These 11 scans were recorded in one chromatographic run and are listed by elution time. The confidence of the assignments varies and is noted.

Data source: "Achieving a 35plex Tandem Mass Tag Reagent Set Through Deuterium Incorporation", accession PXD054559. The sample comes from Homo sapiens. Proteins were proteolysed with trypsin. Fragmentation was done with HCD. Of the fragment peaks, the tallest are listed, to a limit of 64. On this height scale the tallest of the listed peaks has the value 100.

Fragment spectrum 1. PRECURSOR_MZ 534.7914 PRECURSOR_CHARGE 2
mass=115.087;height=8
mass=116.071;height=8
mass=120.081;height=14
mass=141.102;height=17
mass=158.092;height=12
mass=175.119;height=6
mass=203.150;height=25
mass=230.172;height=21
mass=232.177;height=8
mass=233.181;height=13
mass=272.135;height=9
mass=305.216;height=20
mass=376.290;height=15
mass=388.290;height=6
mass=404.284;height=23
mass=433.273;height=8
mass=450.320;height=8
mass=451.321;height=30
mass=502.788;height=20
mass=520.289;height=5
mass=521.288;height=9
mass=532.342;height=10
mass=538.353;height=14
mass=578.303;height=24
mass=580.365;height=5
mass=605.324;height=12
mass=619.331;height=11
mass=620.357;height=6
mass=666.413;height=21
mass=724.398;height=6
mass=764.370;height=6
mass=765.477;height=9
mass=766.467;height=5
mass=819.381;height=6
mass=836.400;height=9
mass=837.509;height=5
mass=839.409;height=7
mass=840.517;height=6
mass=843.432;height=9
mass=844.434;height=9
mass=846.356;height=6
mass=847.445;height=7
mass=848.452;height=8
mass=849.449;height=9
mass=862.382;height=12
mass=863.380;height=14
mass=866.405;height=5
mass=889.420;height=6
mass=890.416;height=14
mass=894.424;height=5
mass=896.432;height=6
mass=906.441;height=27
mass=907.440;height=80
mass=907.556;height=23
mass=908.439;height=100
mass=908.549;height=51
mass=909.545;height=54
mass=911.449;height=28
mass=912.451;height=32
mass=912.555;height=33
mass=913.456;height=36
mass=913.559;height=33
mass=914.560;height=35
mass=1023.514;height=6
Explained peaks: no assignments
Sequence: not identified

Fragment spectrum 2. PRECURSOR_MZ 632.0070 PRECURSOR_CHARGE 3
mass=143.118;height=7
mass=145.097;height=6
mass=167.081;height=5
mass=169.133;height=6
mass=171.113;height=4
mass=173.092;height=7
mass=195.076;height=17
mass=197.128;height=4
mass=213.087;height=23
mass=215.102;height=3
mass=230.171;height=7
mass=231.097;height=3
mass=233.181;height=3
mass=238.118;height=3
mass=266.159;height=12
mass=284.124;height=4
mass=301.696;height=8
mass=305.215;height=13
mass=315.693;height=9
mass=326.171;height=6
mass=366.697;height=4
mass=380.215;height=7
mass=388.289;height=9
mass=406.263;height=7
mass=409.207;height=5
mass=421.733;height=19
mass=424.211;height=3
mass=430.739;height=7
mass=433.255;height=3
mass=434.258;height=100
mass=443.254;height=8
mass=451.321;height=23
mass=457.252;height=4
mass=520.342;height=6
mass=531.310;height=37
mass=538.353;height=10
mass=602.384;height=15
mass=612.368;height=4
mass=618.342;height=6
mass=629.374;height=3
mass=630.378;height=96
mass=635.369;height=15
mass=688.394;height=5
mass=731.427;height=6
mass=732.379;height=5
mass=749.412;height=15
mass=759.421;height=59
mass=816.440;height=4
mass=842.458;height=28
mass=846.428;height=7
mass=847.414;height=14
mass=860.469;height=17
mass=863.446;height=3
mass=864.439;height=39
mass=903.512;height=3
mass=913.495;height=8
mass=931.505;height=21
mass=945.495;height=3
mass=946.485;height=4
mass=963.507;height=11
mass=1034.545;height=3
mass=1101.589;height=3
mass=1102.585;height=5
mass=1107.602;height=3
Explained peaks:
- 451.321: y1 +K[TMTpro]
- 538.353: y2 +S
- 635.369: y3 +N[Ammonia-loss]
- 749.412: y4 +N
- 864.439: y5 +D
- 963.507: y6 +V
- 1034.545: y7 +A
- 434.258: b1 +[TMTpro]-E
- 531.310: b2 +P
- 630.378: b3 +V
- 759.421: b4 +E
- 860.469: b5 +T
- 931.505: b6 +A
- 520.342: y2-H2O
- 618.342: y3-NH3
- 732.379: y4-NH3
- 366.697: y4-NH3²⁺
- 846.428: y5-H2O
- 847.414: y5-NH3
- 424.211: y5-NH3²⁺
- 945.495: y6-H2O
- 946.485: y6-NH3
- 612.368: b3-H2O
- 842.458: b5-H2O
- 913.495: b6-H2O
- 406.263: a1
- 602.384: a3
- 731.427: a4
- 903.512: a6
- 143.118: internal AV-CO
- 145.097: internal TA-CO
- 169.133: internal PV-CO
- 171.113: internal AV
- 173.092: internal TA
- 197.128: internal PV
- 213.087: internal ET-H2O
- 215.102: internal VD
- 231.097: internal ET
- 326.171: internal PVE
- 305.215: whole tag
Sequence: [TMTpro]-EPVETAVDNN[Ammonia-loss]SK[TMTpro]
Confidence: moderate

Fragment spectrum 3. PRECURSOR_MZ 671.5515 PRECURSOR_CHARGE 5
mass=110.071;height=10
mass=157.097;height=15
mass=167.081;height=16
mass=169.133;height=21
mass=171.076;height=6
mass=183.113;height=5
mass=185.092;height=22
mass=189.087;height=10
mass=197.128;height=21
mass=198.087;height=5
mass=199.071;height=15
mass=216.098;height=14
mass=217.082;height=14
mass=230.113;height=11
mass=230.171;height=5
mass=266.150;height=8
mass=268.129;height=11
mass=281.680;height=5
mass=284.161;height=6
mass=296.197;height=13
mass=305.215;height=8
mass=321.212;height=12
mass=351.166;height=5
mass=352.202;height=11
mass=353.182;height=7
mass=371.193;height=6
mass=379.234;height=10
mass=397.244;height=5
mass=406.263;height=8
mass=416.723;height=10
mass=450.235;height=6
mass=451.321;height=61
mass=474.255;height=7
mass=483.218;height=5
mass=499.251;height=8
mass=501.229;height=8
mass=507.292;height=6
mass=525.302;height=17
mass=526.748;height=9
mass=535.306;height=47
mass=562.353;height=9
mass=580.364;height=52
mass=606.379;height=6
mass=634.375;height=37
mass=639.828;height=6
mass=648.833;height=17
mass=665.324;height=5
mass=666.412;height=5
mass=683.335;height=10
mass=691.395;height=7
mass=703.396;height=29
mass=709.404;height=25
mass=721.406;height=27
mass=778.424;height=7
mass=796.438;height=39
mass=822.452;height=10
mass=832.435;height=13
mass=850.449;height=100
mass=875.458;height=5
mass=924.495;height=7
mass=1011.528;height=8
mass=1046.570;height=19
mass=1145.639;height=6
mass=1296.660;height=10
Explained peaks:
- 451.321: y1 +K[TMTpro]
- 580.364: y2 +E
- 709.404: y3 +E
- 796.438: y4 +S
- 924.495: y5 +Q
- 1011.528: y6 +S
- 1296.660: y9 +PST
- 648.833: y9²⁺
- 406.263: b1 +[TMTpro]-T
- 535.306: b2 +E
- 634.375: b3 +V
- 721.406: b4 +S
- 850.449: b5 +E
- 1046.570: b7 +PV
- 1145.639: b8 +V
- 562.353: y2-H2O
- 281.680: y2-H2O²⁺
- 691.395: y3-H2O
- 778.424: y4-H2O
- 639.828: y9-H2O²⁺
- 703.396: b4-H2O
- 832.435: b5-H2O
- 606.379: a3
- 822.452: a5
- 157.097: internal PS-CO
- 167.081: internal PS-H2O
- 169.133: internal PV-CO
- 171.076: internal ST-H2O
- 185.092: internal PS
- 189.087: internal ST
- 197.128: internal PV
- 198.087: internal SQ-H2O
- 199.071: internal SE-H2O
- 216.098: internal SQ
- 217.082: internal SE
- 230.113: internal TQ
- 266.150: internal PSV-H2O
- 284.161: internal PSV
- 296.197: internal PVV
- 371.193: internal SPSV
- 397.244: internal PVVT
- 499.251: internal PSVSQ
- 501.229: internal PSTSQ
- 525.302: internal PVVTQ
- 305.215: whole tag
Sequence: [TMTpro]-TEVSEPVVTQPSPSVSQPSTSQSEEK[TMTpro] with an M+1 precursor
Confidence: strong

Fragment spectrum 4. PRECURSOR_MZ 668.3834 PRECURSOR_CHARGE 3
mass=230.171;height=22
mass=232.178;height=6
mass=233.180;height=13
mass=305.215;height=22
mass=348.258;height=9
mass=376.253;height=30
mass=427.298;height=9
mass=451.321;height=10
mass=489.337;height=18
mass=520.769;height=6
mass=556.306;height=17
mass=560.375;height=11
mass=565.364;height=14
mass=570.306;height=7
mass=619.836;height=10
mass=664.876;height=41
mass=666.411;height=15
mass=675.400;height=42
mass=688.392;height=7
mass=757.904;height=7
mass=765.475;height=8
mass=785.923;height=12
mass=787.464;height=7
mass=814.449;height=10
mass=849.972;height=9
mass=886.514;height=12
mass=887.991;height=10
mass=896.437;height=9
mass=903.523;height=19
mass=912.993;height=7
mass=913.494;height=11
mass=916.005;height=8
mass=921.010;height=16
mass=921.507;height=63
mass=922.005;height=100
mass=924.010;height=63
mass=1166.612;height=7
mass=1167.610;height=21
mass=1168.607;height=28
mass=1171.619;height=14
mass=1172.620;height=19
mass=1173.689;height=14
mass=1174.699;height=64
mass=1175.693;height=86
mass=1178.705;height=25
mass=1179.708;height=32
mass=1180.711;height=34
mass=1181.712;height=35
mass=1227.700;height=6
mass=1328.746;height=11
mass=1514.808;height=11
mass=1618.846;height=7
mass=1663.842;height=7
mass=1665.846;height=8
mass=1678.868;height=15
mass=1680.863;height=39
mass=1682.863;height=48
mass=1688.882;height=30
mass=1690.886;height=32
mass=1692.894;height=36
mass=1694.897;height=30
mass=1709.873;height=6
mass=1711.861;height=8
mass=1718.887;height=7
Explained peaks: no assignments
Sequence: no confident match

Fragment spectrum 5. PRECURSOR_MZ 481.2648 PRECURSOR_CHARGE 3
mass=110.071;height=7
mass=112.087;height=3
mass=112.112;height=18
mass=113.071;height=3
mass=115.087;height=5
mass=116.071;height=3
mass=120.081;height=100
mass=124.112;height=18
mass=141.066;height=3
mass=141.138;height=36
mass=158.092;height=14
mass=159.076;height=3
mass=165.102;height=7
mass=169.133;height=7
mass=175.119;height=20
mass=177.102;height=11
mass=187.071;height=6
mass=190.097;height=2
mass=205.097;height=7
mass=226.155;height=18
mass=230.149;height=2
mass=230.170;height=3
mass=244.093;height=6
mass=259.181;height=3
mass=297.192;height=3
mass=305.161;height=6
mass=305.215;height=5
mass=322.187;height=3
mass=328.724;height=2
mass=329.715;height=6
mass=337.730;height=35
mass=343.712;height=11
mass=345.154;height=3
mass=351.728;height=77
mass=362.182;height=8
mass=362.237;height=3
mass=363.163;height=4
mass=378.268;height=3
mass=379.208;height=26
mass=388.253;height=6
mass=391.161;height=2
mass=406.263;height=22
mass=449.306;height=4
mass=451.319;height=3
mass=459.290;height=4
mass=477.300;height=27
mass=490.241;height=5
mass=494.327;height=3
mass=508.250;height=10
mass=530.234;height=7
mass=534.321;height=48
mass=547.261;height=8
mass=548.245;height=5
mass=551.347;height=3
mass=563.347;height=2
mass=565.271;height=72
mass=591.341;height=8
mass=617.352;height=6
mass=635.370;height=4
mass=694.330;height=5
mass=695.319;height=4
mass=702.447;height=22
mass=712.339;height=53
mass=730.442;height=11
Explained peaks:
- 175.119: y1 +R
- 322.187: y2 +F
- 379.208: y3 +G
- 508.250: y4 +E
- 565.271: y5 +G
- 712.339: y6 +F
- 406.263: b1 +[TMTpro]-T
- 477.300: b2 +A
- 534.321: b3 +G
- 617.352: b4 +T[Dehydrated]
- 730.442: b5 +L
- 158.092: y1-NH3
- 305.161: y2-NH3
- 362.182: y3-NH3
- 490.241: y4-H2O
- 547.261: y5-H2O
- 548.245: y5-NH3
- 694.330: y6-H2O
- 695.319: y6-NH3
- 459.290: b2-H2O
- 378.268: a1
- 449.306: a2
- 702.447: a5
- 113.071: internal GT[Dehydrated]-CO
- 141.066: internal GT[Dehydrated]
- 159.076: internal GE-CO
- 177.102: internal FG-CO
- 187.071: internal GE
- 205.097: internal FG
- 244.093: internal GEG
- 391.161: internal FGEG
- 112.087: immonium R-NH3
- 120.081: immonium F
- 305.215: whole tag
Sequence: [TMTpro]-TAGT[Dehydrated]LFGEGFR
Confidence: weak

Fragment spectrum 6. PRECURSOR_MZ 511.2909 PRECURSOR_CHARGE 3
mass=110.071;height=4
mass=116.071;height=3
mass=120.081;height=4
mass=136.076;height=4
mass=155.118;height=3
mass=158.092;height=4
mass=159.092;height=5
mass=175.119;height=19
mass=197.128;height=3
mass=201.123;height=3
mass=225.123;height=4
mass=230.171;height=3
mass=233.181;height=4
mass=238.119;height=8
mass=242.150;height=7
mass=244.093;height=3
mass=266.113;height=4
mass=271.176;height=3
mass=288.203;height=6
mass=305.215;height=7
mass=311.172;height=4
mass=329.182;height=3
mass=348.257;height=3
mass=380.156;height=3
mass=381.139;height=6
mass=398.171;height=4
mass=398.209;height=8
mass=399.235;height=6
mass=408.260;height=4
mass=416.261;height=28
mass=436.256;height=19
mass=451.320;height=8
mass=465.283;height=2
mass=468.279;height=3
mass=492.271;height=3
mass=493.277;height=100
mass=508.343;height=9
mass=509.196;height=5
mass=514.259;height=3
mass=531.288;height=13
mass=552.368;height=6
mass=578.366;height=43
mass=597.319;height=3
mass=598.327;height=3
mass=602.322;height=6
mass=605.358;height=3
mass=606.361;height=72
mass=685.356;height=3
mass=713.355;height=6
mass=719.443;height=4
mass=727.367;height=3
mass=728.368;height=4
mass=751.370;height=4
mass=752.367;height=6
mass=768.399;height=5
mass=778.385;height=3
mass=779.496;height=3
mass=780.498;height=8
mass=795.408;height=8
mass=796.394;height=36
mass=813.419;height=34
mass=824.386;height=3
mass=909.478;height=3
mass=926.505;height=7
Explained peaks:
- 175.119: y1 +R
- 288.203: y2 +L
- 416.261: y3 +Q
- 531.288: y4 +D
- 602.322: y5 +A
- 685.356: y6 +T[Dehydrated]
- 813.419: y7 +Q
- 926.505: y8 +I
- 436.256: b1 +[TMTpro]-M
- 493.277: b2 +G
- 606.361: b3 +L
- 719.443: b4 +I
- 158.092: y1-NH3
- 271.176: y2-NH3
- 399.235: y3-NH3
- 514.259: y4-NH3
- 795.408: y7-H2O
- 796.394: y7-NH3
- 398.209: y7-H2O²⁺
- 909.478: y8-NH3
- 408.260: a1
- 465.283: a2
- 578.366: a3
- 242.150: internal IQ
- 244.093: internal DQ
- 305.215: whole tag
Sequence: [TMTpro]-MGLIQT[Dehydrated]ADQLR
Confidence: strong

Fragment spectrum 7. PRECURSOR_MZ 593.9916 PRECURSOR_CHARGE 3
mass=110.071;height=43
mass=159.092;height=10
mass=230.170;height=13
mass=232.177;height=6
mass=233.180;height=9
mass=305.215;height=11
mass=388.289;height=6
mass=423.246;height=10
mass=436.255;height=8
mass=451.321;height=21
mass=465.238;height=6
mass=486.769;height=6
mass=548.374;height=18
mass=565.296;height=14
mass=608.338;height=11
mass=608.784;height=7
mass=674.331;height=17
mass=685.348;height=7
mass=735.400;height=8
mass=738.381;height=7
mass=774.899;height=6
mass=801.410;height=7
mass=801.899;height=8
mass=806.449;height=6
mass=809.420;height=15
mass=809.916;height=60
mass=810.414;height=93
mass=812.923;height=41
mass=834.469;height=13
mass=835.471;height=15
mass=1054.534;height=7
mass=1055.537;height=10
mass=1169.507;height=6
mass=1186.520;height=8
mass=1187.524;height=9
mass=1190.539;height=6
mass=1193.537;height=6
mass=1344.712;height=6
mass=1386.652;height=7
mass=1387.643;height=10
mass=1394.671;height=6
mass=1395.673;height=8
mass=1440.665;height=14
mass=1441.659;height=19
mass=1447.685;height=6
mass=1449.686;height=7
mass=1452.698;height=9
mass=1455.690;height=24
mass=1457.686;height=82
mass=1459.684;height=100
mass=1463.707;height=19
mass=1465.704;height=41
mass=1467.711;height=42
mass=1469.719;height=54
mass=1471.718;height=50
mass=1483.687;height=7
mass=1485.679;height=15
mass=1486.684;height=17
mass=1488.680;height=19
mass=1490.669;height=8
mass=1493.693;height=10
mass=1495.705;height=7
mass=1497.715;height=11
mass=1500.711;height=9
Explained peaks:
- 451.321: y1 +K[TMTpro]
- 608.338: y7²⁺
- 1344.712: y8 +E
- 436.255: b1 +[TMTpro]-M
- 565.296: b2 +E
- 305.215: whole tag
Sequence: [TMTpro]-MELQEMQLK[TMTpro], carrying a sodium ion in place of a proton (+21.982 Da) at an undetermined site
Confidence: very weak
Close rivals: [TMTpro]-MEIQEMQLK[TMTpro], carrying a sodium ion in place of a proton (+21.982 Da) at an undetermined site, very weak

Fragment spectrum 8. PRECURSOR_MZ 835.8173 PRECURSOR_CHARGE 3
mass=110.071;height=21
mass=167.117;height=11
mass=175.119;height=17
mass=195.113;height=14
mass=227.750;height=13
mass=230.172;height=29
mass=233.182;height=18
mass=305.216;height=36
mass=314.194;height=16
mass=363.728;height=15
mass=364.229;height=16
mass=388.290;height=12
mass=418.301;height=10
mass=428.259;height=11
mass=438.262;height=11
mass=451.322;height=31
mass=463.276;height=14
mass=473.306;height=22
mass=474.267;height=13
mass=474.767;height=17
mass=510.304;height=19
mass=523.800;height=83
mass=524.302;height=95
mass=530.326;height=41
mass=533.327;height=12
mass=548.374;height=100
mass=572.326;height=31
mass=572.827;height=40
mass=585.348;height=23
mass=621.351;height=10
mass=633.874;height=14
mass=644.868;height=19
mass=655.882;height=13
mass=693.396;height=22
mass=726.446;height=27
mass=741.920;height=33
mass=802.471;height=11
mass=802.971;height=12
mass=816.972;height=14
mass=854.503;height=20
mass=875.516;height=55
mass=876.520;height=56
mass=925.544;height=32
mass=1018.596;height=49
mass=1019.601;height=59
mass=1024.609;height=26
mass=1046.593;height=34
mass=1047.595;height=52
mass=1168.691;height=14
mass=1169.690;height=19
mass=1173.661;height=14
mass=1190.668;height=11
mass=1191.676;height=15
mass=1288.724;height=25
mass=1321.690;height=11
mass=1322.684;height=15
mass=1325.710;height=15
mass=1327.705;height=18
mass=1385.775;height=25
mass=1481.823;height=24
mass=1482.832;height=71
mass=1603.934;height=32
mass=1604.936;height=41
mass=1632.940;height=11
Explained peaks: no assignments
Sequence: unidentified

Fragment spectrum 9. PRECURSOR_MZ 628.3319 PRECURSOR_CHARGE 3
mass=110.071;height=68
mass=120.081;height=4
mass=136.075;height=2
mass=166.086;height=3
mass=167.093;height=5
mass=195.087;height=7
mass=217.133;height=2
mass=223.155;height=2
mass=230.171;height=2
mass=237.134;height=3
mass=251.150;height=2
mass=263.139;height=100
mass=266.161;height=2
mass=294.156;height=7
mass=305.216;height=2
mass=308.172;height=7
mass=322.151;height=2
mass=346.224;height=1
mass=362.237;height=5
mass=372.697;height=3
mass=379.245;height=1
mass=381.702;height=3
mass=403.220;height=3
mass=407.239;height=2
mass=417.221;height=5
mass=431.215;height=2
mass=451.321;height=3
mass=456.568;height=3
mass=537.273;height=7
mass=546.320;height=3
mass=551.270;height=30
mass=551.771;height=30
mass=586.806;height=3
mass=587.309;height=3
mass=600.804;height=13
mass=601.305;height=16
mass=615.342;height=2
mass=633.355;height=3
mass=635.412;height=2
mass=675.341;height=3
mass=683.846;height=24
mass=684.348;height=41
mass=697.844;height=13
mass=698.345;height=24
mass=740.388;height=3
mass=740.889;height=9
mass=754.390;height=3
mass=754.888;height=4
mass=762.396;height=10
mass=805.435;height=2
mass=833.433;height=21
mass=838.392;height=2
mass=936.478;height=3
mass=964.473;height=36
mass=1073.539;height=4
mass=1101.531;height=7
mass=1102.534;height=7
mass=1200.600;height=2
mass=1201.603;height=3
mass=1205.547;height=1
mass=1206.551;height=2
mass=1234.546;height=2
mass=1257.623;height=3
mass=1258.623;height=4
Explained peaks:
- 166.086: y1 +F
- 263.139: y2 +P
- 362.237: b1 +[TMTpro]-G
- 546.320: b3 +PS
- 633.355: b4 +S
- 762.396: b5 +E
- 833.433: b6 +A
- 964.473: b7 +M
- 1101.531: b8 +H
- 551.270: b8²⁺
- 1200.600: b9 +V
- 600.804: b9²⁺
- 1257.623: b10 +G
- 697.844: b11²⁺ +H
- 754.390: b12²⁺ +L
- 615.342: b4-H2O
- 805.435: a6
- 936.478: a7
- 1073.539: a8
- 167.093: internal GH-CO
- 195.087: internal GH
- 223.155: internal HL-CO
- 237.134: internal HV
- 251.150: internal HL
- 294.156: internal HVG
- 308.172: internal GHL
- 407.239: internal VGHL
- 431.215: internal HVGH
- 110.071: immonium H
- 120.081: immonium F
- 305.216: whole tag
- 551.771: b8²⁺ 13C
- 601.305: b9²⁺ 13C
- 754.888: b12²⁺ 13C
- 1102.534: b8 13C
- 1201.603: b9 13C
- 1258.623: b10 13C
Sequence: [TMTpro]-GPSSEAMHVGHLIPF
Confidence: very strong

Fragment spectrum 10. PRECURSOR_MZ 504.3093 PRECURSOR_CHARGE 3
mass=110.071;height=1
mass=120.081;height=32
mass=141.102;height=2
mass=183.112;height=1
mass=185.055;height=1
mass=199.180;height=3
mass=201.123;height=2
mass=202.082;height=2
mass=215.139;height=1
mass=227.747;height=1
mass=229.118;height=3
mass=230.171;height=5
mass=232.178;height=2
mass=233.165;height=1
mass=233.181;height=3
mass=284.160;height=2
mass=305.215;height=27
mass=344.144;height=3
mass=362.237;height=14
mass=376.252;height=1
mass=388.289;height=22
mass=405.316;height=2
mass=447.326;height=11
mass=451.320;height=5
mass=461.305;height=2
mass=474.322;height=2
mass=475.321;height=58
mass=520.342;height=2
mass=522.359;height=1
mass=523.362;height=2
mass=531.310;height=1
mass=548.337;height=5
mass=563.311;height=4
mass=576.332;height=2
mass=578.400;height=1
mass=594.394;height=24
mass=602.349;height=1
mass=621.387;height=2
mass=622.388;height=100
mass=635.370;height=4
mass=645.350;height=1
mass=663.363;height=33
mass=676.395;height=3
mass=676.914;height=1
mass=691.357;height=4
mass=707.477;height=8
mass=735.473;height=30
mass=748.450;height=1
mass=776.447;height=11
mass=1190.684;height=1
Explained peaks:
- 451.320: y1 +K[TMTpro]
- 548.337: y2 +D[Dehydrated]
- 663.363: y3 +D
- 776.447: y4 +I
- 362.237: b1 +[TMTpro]-G
- 475.321: b2 +L
- 622.388: b3 +F
- 735.473: b4 +I
- 531.310: y2-NH3
- 645.350: y3-H2O
- 447.326: a2
- 594.394: a3
- 707.477: a4
- 201.123: internal ID-CO
- 229.118: internal ID
- 120.081: immonium F
- 305.215: whole tag
Sequence: [TMTpro]-GLFIIDD[Dehydrated]K[TMTpro]
Confidence: strong

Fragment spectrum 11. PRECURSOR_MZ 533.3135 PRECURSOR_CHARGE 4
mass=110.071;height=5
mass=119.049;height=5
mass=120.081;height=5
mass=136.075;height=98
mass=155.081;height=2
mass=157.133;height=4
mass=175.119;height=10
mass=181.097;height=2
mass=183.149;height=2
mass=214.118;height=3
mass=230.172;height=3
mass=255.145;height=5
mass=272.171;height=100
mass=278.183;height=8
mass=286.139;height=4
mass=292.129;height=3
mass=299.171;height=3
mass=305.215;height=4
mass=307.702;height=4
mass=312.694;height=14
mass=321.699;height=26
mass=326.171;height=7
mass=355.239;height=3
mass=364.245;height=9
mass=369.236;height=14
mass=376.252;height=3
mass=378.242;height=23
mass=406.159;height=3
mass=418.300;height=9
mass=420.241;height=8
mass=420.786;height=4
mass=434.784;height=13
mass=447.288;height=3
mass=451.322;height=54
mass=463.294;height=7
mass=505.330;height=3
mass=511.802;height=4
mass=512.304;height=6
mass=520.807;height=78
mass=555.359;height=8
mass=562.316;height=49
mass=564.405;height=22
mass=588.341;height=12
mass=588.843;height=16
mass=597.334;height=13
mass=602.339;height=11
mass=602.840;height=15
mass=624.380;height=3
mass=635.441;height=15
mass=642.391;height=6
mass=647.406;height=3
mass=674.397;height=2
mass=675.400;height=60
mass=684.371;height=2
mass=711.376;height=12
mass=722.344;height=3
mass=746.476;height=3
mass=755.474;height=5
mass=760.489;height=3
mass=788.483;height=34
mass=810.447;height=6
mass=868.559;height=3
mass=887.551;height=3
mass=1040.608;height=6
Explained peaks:
- 451.322: y1 +K[TMTpro]
- 564.405: y2 +I
- 635.441: y3 +A
- 418.300: b1 +[TMTpro]-L
- 555.359: b2 +H
- 278.183: b2²⁺
- 642.391: b3 +S
- 321.699: b3²⁺
- 755.474: b4 +L
- 378.242: b4²⁺
- 868.559: b5 +L
- 434.784: b5²⁺
- 463.294: b6²⁺ +G
- 1040.608: b7 +D
- 520.807: b7²⁺
- 602.339: b8²⁺ +Y
- 746.476: y4-NH3
- 624.380: b3-H2O
- 312.694: b3-H2O²⁺
- 369.236: b4-H2O²⁺
- 511.802: b7-H2O²⁺
- 286.139: internal LGD
- 292.129: internal YQ
- 110.071: immonium H
- 136.075: immonium Y
- 305.215: whole tag
- 512.304: b7-H2O²⁺ 13C
- 602.840: b8²⁺ 13C
Sequence: [TMTpro]-LHSLLGDYYQAIK[TMTpro] with an M+1 precursor
Confidence: very strong